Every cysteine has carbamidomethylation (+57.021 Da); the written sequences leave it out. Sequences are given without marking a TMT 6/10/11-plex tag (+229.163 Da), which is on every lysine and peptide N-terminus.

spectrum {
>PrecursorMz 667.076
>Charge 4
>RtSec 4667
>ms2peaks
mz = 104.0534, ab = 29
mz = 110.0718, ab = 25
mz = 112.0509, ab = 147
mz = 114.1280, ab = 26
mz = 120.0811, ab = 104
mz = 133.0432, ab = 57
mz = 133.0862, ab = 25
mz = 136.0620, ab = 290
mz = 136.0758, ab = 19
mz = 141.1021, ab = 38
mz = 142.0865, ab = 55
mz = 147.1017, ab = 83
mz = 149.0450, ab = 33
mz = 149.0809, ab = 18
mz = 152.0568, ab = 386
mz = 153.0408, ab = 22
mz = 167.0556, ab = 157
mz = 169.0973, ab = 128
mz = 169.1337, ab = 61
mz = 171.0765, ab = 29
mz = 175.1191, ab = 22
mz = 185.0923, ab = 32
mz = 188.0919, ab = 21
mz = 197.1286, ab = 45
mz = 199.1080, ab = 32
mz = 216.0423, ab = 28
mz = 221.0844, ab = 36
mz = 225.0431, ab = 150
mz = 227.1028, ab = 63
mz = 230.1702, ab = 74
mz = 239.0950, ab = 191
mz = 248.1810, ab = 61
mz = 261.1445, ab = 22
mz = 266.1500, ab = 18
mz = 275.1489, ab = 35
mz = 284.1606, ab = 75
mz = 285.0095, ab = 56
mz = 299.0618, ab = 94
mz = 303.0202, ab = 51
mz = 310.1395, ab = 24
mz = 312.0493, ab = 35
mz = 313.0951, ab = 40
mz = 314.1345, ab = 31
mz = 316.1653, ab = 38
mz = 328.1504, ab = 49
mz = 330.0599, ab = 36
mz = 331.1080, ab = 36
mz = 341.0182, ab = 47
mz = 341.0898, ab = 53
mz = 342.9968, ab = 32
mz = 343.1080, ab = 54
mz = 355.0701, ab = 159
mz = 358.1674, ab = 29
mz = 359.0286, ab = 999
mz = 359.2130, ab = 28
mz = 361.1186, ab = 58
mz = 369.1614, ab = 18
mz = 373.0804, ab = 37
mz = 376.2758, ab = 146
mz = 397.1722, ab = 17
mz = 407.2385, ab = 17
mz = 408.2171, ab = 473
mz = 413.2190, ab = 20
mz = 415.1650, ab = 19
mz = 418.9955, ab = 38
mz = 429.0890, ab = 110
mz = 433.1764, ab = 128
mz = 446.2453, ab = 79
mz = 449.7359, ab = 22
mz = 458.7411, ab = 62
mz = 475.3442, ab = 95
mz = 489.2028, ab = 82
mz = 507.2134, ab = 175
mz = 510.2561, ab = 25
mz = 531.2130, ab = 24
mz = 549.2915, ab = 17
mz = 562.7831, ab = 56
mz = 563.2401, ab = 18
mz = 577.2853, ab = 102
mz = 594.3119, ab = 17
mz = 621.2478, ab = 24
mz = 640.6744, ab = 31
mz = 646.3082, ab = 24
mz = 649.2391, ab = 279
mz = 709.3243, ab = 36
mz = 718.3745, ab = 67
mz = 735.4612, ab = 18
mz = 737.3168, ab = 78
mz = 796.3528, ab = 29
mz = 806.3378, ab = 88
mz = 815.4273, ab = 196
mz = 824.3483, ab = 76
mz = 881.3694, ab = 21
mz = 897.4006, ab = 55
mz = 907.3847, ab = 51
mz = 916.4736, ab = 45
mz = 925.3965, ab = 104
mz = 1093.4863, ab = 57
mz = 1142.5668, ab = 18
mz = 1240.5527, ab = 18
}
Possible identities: {"ESMCSTPAFPVSPETPY(ph)VK": 0.99}
Mods: phosphorylation on Y17; Chemical formula: C110[13C]8H184N23[15N]2O38PS2; Backbone bonds with an ion: 14 of 18; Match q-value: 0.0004; From protein: Tensin-3 (TNS3, Q68CZ2); Protein positions: 839-857; Measured neutral mass: 2664.275 Da; Residues whose order the peaks leave open: P7-A8, P10-S12, P13-E14
Ions assigned: {"376.2758": "y(1)", "475.3442": "y(2)", "718.3745": "y(3)", "815.4273": "y(4)", "408.2171": "y(4)++", "916.4736": "y(5)", "458.7411": "y(5)++", "1142.5668": "y(7)", "359.2130": "b(1)", "446.2453": "b(2)", "577.2853": "b(3)", "737.3168": "b(4)", "824.3483": "b(5)", "925.3965": "b(6)", "1093.4863": "b(8)", "1240.5527": "b(9)", "449.7359": "y(5)-H2O++", "562.7831": "y(7)-H2O++", "806.3378": "b(5)-H2O", "907.3847": "b(6)-H2O", "549.2915": "a(3)", "709.3243": "a(4)", "796.3528": "a(5)", "897.4006": "a(6)", "266.1500": "internal PVS-H2O", "284.1606": "internal PVS", "310.1395": "internal PET-H2O", "314.1345": "internal SPE", "316.1653": "internal PAF", "328.1504": "internal PET", "413.2190": "internal PAFP", "510.2561": "internal PVSPE", "104.0534": "imm M", "120.0811": "imm F", "133.0432": "imm C(cam)", "136.0758": "imm Y", "216.0423": "imm Y(ph)", "230.1702": "intact tag"}

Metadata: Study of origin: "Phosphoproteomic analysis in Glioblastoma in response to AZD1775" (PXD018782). In terms of species, the sample is from Homo sapiens. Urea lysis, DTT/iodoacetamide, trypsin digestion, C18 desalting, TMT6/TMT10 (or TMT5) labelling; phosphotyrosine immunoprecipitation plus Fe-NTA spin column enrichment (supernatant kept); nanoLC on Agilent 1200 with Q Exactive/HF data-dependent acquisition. Recorded for this sample: strain: patient-derived xenograft line GBM22; material: glioblastoma xenograft tumour tissue; health: glioblastoma; method: TMT10plex labelling. Protease for the digest: trypsin. Fragmentation = HCD.